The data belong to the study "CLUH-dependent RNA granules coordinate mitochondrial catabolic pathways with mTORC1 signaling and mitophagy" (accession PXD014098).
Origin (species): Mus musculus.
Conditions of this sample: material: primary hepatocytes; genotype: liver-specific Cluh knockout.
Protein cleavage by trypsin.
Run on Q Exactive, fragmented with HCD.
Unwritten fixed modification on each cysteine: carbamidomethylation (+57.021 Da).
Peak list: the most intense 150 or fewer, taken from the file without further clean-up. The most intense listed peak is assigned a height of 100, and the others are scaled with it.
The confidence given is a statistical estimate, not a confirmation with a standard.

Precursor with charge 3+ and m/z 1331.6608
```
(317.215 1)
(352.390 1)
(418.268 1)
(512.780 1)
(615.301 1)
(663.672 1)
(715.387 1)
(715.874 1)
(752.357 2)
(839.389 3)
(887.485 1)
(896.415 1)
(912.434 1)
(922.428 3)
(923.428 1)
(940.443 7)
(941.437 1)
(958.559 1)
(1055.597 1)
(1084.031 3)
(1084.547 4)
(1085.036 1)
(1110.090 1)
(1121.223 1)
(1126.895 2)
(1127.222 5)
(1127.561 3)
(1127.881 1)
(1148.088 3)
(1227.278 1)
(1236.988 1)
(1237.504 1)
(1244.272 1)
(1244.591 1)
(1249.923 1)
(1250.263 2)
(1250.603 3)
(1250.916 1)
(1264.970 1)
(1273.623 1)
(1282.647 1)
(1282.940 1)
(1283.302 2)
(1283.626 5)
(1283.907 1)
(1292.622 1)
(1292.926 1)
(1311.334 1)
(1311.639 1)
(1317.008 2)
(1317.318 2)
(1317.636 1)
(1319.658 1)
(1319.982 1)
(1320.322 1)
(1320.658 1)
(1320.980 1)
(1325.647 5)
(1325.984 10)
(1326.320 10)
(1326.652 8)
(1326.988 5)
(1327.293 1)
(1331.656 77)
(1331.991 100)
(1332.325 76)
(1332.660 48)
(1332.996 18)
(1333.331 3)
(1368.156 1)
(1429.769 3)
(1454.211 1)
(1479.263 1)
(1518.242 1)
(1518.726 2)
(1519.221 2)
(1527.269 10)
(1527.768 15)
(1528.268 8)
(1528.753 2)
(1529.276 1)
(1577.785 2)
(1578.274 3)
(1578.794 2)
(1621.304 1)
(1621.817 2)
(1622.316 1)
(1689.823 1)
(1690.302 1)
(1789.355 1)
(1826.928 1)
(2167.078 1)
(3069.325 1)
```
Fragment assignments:
y3 +AVK 317.215
y4 +T 418.268
y9 958.559
y13 1429.769
y13++ 715.387
y19 2167.078
y19++ 1084.031
y20++ +K 1148.088
y28++ 1527.269
y29++ +T 1577.785
y30++ +S 1621.304
y31++ +H 1689.823
b6 615.301
b7 +H 752.357
b8 +S 839.389
b9 +T 940.443
b13 1292.622
b18 1826.928
y28-H2O++ 1518.242
y28-NH3++ 1518.726
b9-H2O 922.428
b24-H2O++ 1273.623
p-H2O+++ 1325.647
p+++ 1331.656
b9-H2O M+1 923.428
p-H2O+++ M+1 1325.984
p-H2O+++ M+2 1326.320
p-H2O+++ M+3 1326.652
p+++ M+1 1331.991
p+++ M+2 1332.325
p+++ M+3 1332.660
y28-NH3++ M+1 1519.221
y28++ M+1 1527.768
y28++ M+2 1528.268
y29++ M+1 1578.274
y30++ M+1 1621.817
y30++ M+2 1622.316
Ranking:
* LSLEGDHSTPPSAYGSVKPYTNFDAERDALNIETAVK (prob. 90%)
Molecular formula: C175H270N46O61
Precursor error: +4.2 ppm
Intensity explained: 81%
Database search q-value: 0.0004
Protein match: Annexin A2 (Anxa2, P07356)
Position in protein: 11-47
Observed mass: 3991.961 Da